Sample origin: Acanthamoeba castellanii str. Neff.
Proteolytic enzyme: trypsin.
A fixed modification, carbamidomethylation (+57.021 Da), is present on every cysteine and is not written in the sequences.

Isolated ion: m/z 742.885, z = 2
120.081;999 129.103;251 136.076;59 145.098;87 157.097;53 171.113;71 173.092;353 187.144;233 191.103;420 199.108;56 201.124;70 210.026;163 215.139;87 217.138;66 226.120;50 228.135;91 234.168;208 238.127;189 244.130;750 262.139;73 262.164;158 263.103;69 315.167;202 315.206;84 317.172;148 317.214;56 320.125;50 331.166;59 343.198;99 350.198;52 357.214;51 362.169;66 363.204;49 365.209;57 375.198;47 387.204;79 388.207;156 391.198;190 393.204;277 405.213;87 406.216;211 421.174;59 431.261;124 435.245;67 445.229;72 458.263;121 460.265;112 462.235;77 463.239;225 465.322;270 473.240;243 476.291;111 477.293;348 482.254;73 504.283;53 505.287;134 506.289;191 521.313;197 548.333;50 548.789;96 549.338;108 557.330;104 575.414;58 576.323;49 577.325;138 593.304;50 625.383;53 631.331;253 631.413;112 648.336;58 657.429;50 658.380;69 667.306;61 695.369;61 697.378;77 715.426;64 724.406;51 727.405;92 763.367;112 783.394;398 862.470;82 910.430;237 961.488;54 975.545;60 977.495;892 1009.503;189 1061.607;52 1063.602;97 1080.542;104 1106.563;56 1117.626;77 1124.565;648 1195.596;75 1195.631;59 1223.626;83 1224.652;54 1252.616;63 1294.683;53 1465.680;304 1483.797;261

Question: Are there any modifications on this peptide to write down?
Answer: Negative.

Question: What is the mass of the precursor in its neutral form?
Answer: M = (m/z − 1.00728) × 2 = 1483.755 Da.

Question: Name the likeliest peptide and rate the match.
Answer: TIKDVTGFDFVATA
Match confidence: 99%
Next best: none

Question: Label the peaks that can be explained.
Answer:
imm. F: 120.081
y2-H2O: 173.092
a2: 187.144
y2: 191.103
b2: 215.139
y3-H2O: 244.130
y3: 262.139
int(GFD): 320.125
y4-H2O: 343.198
int(IKD): 357.214
int(DFV): 362.169
int(VTGF): 405.213
int(TGFD): 421.174
b4: 458.263
b5: 557.330
b6: 658.380
b8: 862.470
y9-H2O: 910.430
b9: 977.495
y10-H2O: 1009.503
b10-H2O: 1106.563
b10: 1124.565
a11: 1195.631
b11: 1223.626
y12-H2O: 1252.616
b12: 1294.683

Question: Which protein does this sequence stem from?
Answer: Choice-of-anchor A domain-containing protein (ACA1_164810, L8GRM4), residues 392 to 405.